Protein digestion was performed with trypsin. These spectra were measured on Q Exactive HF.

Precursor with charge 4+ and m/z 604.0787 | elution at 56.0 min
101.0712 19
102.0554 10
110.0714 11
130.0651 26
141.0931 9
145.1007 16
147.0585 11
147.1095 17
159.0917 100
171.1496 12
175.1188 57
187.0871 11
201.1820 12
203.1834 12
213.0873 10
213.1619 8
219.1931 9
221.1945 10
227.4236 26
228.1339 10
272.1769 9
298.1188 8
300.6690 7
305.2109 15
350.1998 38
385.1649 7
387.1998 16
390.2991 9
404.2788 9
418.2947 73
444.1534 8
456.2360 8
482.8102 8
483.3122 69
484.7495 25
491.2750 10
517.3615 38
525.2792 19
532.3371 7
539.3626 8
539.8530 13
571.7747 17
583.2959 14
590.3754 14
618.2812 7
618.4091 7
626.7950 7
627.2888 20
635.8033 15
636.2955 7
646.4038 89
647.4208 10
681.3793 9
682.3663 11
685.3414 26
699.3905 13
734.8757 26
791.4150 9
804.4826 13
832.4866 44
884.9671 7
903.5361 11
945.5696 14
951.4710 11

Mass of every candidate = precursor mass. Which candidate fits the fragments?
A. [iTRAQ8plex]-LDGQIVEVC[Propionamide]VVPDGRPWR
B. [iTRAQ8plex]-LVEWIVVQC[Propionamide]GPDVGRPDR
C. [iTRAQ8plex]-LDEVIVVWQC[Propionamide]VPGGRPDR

Answer: B
Counting the matched b and y ions gives 2 for A, 17 for B and 4 for C.

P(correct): 90%
Fragment assignments: 175.1188 y1; 387.1998 y3; 300.6690 y5^2+; 699.3905 y6; 350.1998 y6^2+; 456.2360 y8^2+; 484.7495 y9^2+; 571.7747 y10^2+; 635.8033 y11^2+; 685.3414 y12^2+; 734.8757 y13^2+; 791.4150 y14^2+; 418.2947 b1; 517.3615 b2; 646.4038 b3; 832.4866 b4; 945.5696 b5; 583.2959 y5-NH3; 681.3793 y6-H2O; 682.3663 y6-NH3; 951.4710 y9-NH3; 626.7950 y11-H2O^2+; 627.2888 y11-NH3^2+; 390.2991 a1; 618.4091 a3; 213.0873 int. PD; 213.1619 int. IV; 228.1339 int. VQ; 444.1534 int. C[Propionamide]GPD; 525.2792 int. PDVGR; 101.0712 imm. Q; 102.0554 imm. E; 159.0917 imm. W; 305.2109 tag ion